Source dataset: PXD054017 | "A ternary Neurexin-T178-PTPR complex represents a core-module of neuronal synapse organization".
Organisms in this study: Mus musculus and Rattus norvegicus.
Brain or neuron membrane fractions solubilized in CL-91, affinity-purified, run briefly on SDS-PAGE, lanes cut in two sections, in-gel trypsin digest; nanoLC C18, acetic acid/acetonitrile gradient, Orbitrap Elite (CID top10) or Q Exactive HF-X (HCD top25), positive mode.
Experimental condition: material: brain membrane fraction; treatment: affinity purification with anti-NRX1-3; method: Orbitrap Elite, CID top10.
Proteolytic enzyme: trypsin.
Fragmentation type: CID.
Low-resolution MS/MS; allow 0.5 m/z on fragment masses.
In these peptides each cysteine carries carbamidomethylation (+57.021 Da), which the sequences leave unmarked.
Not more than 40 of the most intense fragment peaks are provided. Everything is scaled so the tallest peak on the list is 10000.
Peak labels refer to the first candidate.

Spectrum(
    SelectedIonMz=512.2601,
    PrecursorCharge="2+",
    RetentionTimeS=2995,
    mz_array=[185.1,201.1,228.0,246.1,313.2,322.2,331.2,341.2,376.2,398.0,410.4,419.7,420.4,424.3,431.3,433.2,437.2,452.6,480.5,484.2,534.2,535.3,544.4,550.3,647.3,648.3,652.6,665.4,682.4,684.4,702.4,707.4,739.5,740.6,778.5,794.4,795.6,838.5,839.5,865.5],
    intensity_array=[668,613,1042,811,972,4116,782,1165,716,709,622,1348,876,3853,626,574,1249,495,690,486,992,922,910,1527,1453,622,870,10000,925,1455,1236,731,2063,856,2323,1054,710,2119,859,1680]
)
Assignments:
m/z 322.2: y_2 +FR
m/z 437.2: y_3 +D
m/z 550.3: y_4 +L
m/z 665.4: y_5 +S[+27.9949]
m/z 778.5: y_6 +I
m/z 865.5: y_7 +S
m/z 433.2: y_7++
m/z 246.1: b_3 +TGS
m/z 702.4: b_7
m/z 647.3: y_5-H2O
m/z 424.3: y_7-H2O++
m/z 341.2: b_4-H2O
m/z 684.4: b_7-H2O
m/z 331.2: a_4
Matches:
1) TGSIS[+27.9949]LDFR (90%)
Modifications: formylation on S5 | Monoisotopic mass: 1022.5033 Da | Precursor error: +2.3 ppm | Matched intensity: 58% | Backbone bonds with an ion: 6 of 8 | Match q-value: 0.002 | Precursor neutral mass: 1022.506 Da | Residues the ladder does not order: T1-G2, F8-R9